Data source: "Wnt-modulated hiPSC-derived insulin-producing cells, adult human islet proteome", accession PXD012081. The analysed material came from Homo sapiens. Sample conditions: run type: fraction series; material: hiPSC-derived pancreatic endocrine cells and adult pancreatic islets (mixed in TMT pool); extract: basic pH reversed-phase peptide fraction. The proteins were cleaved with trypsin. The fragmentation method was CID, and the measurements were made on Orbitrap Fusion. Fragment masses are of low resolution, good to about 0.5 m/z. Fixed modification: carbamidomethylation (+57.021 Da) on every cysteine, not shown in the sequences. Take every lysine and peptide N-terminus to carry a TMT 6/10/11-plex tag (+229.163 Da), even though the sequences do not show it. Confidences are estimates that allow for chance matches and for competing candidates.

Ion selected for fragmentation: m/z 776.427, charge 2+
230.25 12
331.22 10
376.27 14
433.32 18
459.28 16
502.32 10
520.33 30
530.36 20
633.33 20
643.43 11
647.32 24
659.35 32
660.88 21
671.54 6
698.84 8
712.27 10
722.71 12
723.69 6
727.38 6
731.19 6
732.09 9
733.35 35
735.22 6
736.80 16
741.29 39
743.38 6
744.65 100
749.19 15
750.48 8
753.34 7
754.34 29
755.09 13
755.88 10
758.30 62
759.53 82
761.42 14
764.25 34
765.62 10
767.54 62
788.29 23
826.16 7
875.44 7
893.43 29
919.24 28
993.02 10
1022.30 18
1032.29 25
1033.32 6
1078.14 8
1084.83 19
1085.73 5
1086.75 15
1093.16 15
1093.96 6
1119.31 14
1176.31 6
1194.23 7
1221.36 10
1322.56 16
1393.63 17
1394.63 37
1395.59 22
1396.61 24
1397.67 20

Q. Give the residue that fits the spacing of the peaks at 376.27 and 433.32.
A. The residue mass of glycine (G) is 57.02, which matches the gap of 57.05.

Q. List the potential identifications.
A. TQAEEMLSGK - 99%

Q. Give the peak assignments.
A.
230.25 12 ?
331.22 10 b1
376.27 14 y1
433.32 18 y2
459.28 16 b2
502.32 10 a3 or y3-H2O
520.33 30 y3
530.36 20 b3
633.33 20 y4
643.43 11 ?
647.32 24 ?
659.35 32 b4
660.88 21 ?
671.54 6 ?
698.84 8 ?
712.27 10 ?
722.71 12 ?
723.69 6 ?
727.38 6 ?
731.19 6 ?
732.09 9 ?
733.35 35 ?
735.22 6 ?
736.80 16 ?
741.29 39 ?
743.38 6 ?
744.65 100 ?
749.19 15 ?
750.48 8 ?
753.34 7 ?
754.34 29 ?
755.09 13 ?
755.88 10 ?
758.30 62 ?
759.53 82 ?
761.42 14 ?
764.25 34 y5
765.62 10 ?
767.54 62 prec-H2O 2+
788.29 23 b5
826.16 7 ?
875.44 7 y6-H2O
893.43 29 y6
919.24 28 b6
993.02 10 ?
1022.30 18 y7
1032.29 25 b7
1033.32 6 b7 iso1
1078.14 8 ?
1084.83 19 ?
1085.73 5 ?
1086.75 15 ?
1093.16 15 ?
1093.96 6 ?
1119.31 14 b8
1176.31 6 b9
1194.23 7 ?
1221.36 10 y9
1322.56 16 ?
1393.63 17 ?
1394.63 37 ?
1395.59 22 ?
1396.61 24 ?
1397.67 20 ?

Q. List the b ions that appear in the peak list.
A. b1, b2, b3, b4, b5, b6, b7, b8 and b9.